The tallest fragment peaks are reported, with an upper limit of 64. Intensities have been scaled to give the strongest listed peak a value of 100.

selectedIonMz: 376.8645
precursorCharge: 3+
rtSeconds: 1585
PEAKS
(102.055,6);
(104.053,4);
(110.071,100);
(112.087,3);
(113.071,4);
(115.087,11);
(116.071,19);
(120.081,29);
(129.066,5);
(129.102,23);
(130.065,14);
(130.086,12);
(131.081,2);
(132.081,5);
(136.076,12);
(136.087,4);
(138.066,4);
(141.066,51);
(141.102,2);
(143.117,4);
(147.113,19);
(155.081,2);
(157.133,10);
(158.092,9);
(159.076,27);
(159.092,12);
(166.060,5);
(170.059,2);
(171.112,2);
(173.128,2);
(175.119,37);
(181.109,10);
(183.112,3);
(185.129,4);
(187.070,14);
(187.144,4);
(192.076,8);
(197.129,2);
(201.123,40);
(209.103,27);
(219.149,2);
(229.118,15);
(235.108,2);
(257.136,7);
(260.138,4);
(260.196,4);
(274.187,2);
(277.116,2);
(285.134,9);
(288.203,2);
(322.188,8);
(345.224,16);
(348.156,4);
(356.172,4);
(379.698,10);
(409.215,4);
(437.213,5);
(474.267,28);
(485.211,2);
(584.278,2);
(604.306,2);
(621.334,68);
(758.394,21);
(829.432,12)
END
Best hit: ADLAHFEAVR - 99%
PTMs: none; Formula: C50H77N15O15; Mass error: -0.6 ppm; Bond coverage: 8 of 9; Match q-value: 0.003; Specificity: one end was not made by the enzyme
What each peak is: y_1 (175.119), y_2 (274.187), y_3 (345.224), y_4 (474.267), y_5 (621.334), y_6 (758.394), y_6^2 (379.698), y_7 (829.432), b_2 (187.070), y_1-NH3 (158.092), y_5-NH3 (604.306), a_2 (159.076), int AV-CO (143.117), int LA-CO (157.133), int AV (171.112), int AH-CO (181.109), int LA (185.129), int DL-CO (201.123), int AH (209.103), int DL (229.118), int FE (277.116), int HF (285.134), int LAH (322.188), int FEA (348.156), int AHF (356.172), int DLAH (437.213), int AHFE (485.211), imm. E (102.055), imm. H (110.071), imm. R-NH3 (112.087), imm. F (120.081)

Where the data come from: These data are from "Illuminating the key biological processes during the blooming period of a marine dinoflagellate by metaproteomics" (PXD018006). The sample was taken from Prorocentrum donghaiense. The sample: material: cells (field phytoplankton); setting: coastal sea, dinoflagellate bloom area; extract: tryptic peptides, high-pH reversed-phase fraction. The sample was digested using trypsin. How were the spectra acquired? On Q Exactive HF, using HCD.